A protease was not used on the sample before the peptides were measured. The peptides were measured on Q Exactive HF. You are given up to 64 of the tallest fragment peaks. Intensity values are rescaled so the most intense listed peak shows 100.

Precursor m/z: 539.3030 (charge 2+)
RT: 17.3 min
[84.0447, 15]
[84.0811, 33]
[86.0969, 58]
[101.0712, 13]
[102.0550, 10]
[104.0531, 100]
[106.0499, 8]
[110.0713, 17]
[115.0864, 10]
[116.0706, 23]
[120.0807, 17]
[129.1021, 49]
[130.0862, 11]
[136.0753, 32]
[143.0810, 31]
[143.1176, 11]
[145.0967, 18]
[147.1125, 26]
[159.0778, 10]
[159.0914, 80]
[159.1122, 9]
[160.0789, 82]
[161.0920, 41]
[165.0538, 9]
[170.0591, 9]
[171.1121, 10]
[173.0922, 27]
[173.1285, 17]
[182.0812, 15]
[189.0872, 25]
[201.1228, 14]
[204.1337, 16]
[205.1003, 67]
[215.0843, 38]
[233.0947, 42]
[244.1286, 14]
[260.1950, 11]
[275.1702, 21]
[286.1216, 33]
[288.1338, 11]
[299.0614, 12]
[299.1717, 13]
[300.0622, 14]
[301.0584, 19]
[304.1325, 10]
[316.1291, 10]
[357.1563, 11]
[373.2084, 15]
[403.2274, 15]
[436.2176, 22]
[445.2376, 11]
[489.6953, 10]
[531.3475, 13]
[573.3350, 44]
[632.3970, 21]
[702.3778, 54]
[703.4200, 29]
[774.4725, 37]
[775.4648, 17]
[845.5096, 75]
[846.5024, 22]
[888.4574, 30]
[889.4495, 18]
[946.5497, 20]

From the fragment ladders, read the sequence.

Since the precursor at m/z 539.3030 has charge 2+, its neutral mass is 1076.591 Da.

Here is the y series, read from the C-terminus and starting from water plus a proton (19.018):
y1 147.1125: +128.0947 = K
y2 260.1950: +113.0825 = L/I
y 531.3475: +271.1525 = a stretch of undetermined residues
y 632.3970: +101.0495 = T
y 774.4725: +142.0755 = possibly A + A
y 845.5096: +71.0371 = A
y 946.5497: +101.0401 = T
From the last y ion up to MH+: 131.05 = M

Take a proton (1.007) as the start and read the b series from the N-terminus:
b2 233.0947: +232.0874 = a mass that would fit M + T
b3 304.1325: +71.0378 = A

That gives MTA[142.0755]T[271.1525]LK; these steps do not settle the rest. Each L may be isoleucine.

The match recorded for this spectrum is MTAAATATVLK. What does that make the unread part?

142.0755 Da is AA, whose residues add up to 142.074.
271.1525 Da is ATV, whose residues add up to 271.153.
Peptide mass: 1076.590 Da (calculated).

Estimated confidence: 99%
Peaks accounted for: 84.08: imm K-NH3; 86.10: imm L/I; 104.05: imm M; 129.10: y1-H2O; 130.09: y1-NH3; 147.11: y1; 205.10: a2; 215.08: b2-H2O; 233.09: b2; 244.13: int. TAA; 260.20: y2; 286.12: b3-H2O; 304.13: b3; 357.16: b4-H2O; 373.21: int. TATV; 531.35: y5; 632.40: y6; 774.47: y8; 845.51: y9; 946.55: y10